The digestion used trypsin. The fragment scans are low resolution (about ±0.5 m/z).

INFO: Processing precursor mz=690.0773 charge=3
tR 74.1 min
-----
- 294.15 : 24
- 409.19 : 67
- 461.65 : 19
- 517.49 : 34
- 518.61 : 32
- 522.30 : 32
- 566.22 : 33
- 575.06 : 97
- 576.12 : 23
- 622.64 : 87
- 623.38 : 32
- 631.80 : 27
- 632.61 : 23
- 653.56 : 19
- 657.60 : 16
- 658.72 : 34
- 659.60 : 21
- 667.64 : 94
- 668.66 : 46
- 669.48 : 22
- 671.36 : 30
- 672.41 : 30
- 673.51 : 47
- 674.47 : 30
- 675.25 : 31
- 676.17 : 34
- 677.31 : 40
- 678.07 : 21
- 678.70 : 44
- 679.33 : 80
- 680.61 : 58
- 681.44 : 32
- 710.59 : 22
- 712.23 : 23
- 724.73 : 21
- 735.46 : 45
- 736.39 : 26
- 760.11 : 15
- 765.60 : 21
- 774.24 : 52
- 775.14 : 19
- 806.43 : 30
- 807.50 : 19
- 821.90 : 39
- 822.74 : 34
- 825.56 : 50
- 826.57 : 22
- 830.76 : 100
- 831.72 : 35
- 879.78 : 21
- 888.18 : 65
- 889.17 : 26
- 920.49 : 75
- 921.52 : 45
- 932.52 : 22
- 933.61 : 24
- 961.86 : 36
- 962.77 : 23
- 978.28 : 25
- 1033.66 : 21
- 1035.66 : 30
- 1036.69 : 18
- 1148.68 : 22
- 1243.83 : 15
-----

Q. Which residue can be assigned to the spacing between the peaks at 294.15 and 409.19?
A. The two peaks differ by 115.04; this matches aspartate (D), residue mass 115.03.

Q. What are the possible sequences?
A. KIIATANLPILNANVLDFK [99%]

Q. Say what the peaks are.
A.
  294.15 y2
  409.19 y3
  461.65 b9^2+
  517.49 y9^2+
  522.30 y4
  575.06 b11^2+
  622.64 y11^2+
  631.80 b12^2+
  667.64 b13^2+
  679.33 y12^2+
  724.73 b14^2+
  735.46 y6
  736.39 y6 M+1
  774.24 b15^2+
  806.43 y7
  821.90 y15^2+
  825.56 b8
  826.57 b8 M+1
  830.76 b16^2+
  888.18 b17^2+
  920.49 y8
  921.52 y8 M+1
  961.86 b18^2+
  1033.66 y9
  1035.66 b10
  1036.69 b10 M+1
  1148.68 b11
  1243.83 y11

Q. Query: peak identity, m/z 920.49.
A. The identity of the m/z 920.49 peak is y8: the last 8 residues (NANVLDFK), charge 1+.

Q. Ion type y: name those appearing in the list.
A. y2, y3, y4, y6, y7, y8, y9, y11, y12 and y15.

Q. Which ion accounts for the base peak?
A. The ion observed at m/z 830.76 is b16^2+. It represents the first 16 residues (KIIATANLPILNANVL), charge 2+.